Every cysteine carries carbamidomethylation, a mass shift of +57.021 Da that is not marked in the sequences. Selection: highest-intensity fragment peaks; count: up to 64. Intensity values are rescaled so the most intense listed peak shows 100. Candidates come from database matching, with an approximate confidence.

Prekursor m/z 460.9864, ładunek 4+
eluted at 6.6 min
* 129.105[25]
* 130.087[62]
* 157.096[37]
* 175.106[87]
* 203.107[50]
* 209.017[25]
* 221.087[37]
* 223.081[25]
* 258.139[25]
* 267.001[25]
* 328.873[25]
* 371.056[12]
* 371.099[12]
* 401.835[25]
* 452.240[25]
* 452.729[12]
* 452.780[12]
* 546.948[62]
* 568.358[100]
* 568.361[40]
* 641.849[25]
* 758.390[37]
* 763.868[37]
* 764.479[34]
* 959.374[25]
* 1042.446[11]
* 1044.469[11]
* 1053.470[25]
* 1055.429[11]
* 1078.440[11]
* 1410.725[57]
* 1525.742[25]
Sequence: TTLDENDCKPVPPAKR
How sure: 0.90
PTMs: only the fixed ones
Chemical formula: C77H129N23O27S
Share of listed intensity explained: 35%
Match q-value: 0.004
Matched peaks: y5 (568.36), a2 (175.11), y14+++ (546.95), y12 (1410.73), y7 (764.48), y13 (1525.74)

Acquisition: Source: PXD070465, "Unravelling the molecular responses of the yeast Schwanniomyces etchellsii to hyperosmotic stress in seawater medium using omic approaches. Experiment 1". Sample details: organism: Schwanniomyces etchellsii; strain: CECT 11406; material: yeast cells. The sample was digested using trypsin. Spectra from TripleTOF 6600+.